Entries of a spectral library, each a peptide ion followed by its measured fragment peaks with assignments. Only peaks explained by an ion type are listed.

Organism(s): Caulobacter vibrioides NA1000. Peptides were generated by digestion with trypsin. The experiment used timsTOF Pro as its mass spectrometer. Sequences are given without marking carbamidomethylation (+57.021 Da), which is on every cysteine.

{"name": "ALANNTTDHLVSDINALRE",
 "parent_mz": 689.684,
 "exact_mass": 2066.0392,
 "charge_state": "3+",
 "mz_values": [1882.928, 1811.887, 917.461, 602.324, 526.257, 1482.759, 1697.848, 1793.880, 830.432, 469.722, 715.401, 1016.531, 633.837, 370.213, 575.786, 459.240, 781.387, 568.269],
 "intensity_values": [100, 32, 28, 15, 15, 12, 10, 9, 9, 9, 7, 6, 6, 6, 5, 5, 5, 5],
 "annotation": ["y17+", "y16+", "y8+", "y5+", "b10++", "y13+", "y15+", "y16-H2O+", "y7+", "b9++", "y6+", "y9+", "y11++", "b4+", "b11++", "y8++", "b15-H2O++", "b6-NH3+"]}
Certainty: 99%

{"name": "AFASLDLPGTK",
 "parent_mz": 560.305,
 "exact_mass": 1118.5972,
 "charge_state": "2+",
 "mz_values": [901.496, 830.456, 402.235, 630.344, 743.428, 515.317, 497.302, 883.490, 306.146, 384.225, 219.110, 700.379, 813.442, 230.148, 290.147, 451.259, 726.390],
 "intensity_values": [100, 75, 63, 57, 41, 23, 10, 10, 9, 8, 8, 6, 6, 4, 4, 4, 4],
 "annotation": ["y9+", "y8+", "y4+", "y6+", "y7+", "y5+", "y5-H2O+", "y9-H2O+", "internal FAS", "y4-H2O+", "b2+", "b7-H2O+", "y8-NH3+", "y2-H2O+", "b3+", "y9++", "y7-NH3+"]}
Certainty: 99%

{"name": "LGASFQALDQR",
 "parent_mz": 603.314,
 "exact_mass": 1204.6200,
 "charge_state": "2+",
 "mz_values": [877.451, 730.381, 531.286, 1092.541, 418.204, 964.482, 303.176, 586.296, 476.244, 1035.519, 448.254, 242.146, 363.166],
 "intensity_values": [100, 90, 51, 49, 43, 40, 39, 15, 12, 11, 9, 8, 7],
 "annotation": ["y7+", "y6+", "y4+", "y10+", "y3+", "y8+", "y2+", "b6-H2O+", "b5+", "y9+", "a5+", "b3+", "internal SFQ"]}
Certainty: 99%